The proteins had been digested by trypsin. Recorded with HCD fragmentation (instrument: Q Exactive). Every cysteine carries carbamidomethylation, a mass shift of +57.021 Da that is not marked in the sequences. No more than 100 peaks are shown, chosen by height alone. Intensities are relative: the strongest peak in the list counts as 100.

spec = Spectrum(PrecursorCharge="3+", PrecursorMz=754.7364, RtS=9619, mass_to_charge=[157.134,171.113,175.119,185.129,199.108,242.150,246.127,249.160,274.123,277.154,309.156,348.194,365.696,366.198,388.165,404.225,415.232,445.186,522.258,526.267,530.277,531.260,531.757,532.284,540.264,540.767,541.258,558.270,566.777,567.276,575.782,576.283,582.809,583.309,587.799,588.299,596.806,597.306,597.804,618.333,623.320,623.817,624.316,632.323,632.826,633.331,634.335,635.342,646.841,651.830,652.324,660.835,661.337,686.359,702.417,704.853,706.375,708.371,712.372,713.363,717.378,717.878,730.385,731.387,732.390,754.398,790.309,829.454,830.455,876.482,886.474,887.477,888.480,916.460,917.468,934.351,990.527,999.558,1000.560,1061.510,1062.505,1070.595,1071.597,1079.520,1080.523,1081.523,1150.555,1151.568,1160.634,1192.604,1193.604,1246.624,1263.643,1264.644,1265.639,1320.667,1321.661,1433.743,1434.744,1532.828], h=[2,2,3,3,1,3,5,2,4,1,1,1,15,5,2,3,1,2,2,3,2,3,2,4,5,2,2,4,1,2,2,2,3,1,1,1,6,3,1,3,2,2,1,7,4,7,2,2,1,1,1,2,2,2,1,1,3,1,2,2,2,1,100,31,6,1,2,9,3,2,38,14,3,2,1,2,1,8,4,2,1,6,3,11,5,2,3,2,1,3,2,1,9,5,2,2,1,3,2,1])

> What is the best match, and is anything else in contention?
CLNGLKETYIALGVPTQSAAR
Confidence: 99%
Lower-ranked matches: n/a

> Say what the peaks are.
730.385 y7, 886.474 y9, 731.387 y7 M+1, 365.696 y7++, 887.477 y9 M+1, 1079.520 b9, 829.454 y8, 1263.643 b11, 999.558 y10, 632.323 b11++, 1070.595 y11, 596.806 b10++, 732.390 y7 M+2, 246.127 a2, 366.198 y7++ M+1, 1080.523 b9 M+1, 1264.644 b11 M+1, 540.264 b9++, 632.826 b11++ M+1, 532.284 y5, 558.270 b5, 274.123 b2, 1000.560 y10 M+1, 1192.604 b10, 597.306 b10++ M+1, 888.480 y9 M+2, 531.260 b9-H2O++, 175.119 y1, 1433.743 b13, 1071.597 y11 M+1, 404.225 y4, 242.150 int ALG, 830.455 y8 M+1, 185.129 int IA, 713.363 y7-NH3, 531.757 b9-H2O++ M+1, 916.460 b8, 717.378 b13++, 623.817 b11-NH3++, 712.372 y7-H2O, 623.320 b11-H2O++, 540.767 b9++ M+1, 1434.744 b13 M+1, 1193.604 b10 M+1, 388.165 b3, 1081.523 b9 M+2, 1061.510 b9-H2O, 171.113 int GL, 445.186 b4, 530.277 a5, 1265.639 b11 M+2, 686.359 b6, 157.134 int IA-CO, 249.160 int YI-CO, 522.258 int KETY, 1062.505 b9-H2O M+1, 277.154 int YI, 587.799 b10-H2O++, 917.468 b8 M+1, 717.878 b13++ M+1, 348.194 int YIA, 1532.828 b14, 199.108 int PT, 588.299 b10-H2O++ M+1, 415.232 y8++, 1246.624 b11-NH3, 708.371 b13-H2O++, 597.804 b10++ M+2, 624.316 b11-NH3++ M+1

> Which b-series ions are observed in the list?
b2, b3, b4, b5, b6, b8, b9, b10, b11, b13 and b14.

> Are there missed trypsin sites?
Count: 1. Location: after K6.